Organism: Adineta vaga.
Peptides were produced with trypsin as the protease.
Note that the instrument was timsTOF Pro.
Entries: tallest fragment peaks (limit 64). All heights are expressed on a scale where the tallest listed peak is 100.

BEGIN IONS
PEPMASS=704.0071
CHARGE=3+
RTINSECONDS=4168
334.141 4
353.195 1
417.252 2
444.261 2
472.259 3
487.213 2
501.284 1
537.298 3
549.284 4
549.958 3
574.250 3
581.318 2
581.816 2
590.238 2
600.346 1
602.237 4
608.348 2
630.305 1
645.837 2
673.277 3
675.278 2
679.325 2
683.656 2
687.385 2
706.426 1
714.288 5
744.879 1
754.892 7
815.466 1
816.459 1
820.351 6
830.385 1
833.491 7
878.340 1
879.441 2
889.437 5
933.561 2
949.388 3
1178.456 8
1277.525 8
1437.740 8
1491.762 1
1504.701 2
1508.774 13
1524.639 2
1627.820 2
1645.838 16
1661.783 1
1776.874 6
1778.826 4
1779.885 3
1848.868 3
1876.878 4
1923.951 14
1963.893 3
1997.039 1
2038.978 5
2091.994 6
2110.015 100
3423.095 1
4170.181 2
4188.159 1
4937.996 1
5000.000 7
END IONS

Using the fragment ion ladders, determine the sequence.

Precursor at m/z 704.0071 and 3+, hence neutral mass 2108.999 Da.

With water plus a proton (19.018) as the starting point, the y ladder from the C-terminus reads:
y(n) 537.298: +518.280 = a stretch that the mass alone does not identify
y(n) 608.348: +71.050 = A
y(n) 833.491: +225.143 = a gap that fits K + P (order open)
y(n) 1437.740: +604.249 = a stretch that the mass alone does not identify
y(n) 1508.774: +71.034 = A
y(n) 1645.838: +137.064 = H
y(n) 1776.874: +131.036 = M
y(n) 1923.951: +147.077 = F
y(n) 2038.978: +115.027 = D
Interval from the last y ion to the full peptide (MH+): 71.03 = A

Stepping through the b ions from the N-terminus, beginning from a proton (1.007):
b(n) 334.141: +333.134 = a gap that fits F + W, or M(+15.99) + W (order open)
b(n) 602.237: +268.096 = a gap that fits H + M (order open)
b(n) 673.277: +71.040 = A
b(n) 820.351: +147.074 = F
b(n) 949.388: +129.037 = E
b(n) 1178.456: +229.068 = a gap that fits D + N (order open)
b(n) 1277.525: +99.069 = V
b(n) 1876.878: +599.353 = a stretch that the mass alone does not identify
b(n) 1963.893: +87.015 = S
From the final b ion to the full peptide (MH+, water subtracted): 128.10 = K

Joining the ladders at b 1876.878 and y 537.298: 303.16 = a gap that fits F + R (order open)

These steps get as far as ADFMHAFE[229.068 Da]V[225.143 Da]A[303.16 Da]SK, leaving the gaps open.

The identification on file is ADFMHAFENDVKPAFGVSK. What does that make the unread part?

229.068 = ND (calculated 229.070)
225.143 = KP (calculated 225.148)
303.16 = FGV (calculated 303.158)
The whole peptide comes to 2108.999 Da, against 2108.999 measured.

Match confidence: high
Fragment annotation:
ion	m/z
y5	537.298
y6	608.348
y7^2	353.195
y8	833.491
y8^2	417.252
y11^2	581.318
y12^2	645.837
y13	1437.740
y14	1508.774
y14^2	754.892
y15	1645.838
y16	1776.874
y17	1923.951
y18	2038.978
b3	334.141
b5	602.237
b6	673.277
b7	820.351
b8	949.388
b10	1178.456
b11	1277.525
b17	1876.878
b18	1963.893
y7-H2O	687.385
y8-H2O	815.466
y8-NH3	816.459
y14-NH3	1491.762
y15-H2O	1627.820
a17	1848.868
precursor	2110.015
KPAF internal	444.261
PAFGV internal	472.259
FMHA internal	487.213
y11^2 13C	581.816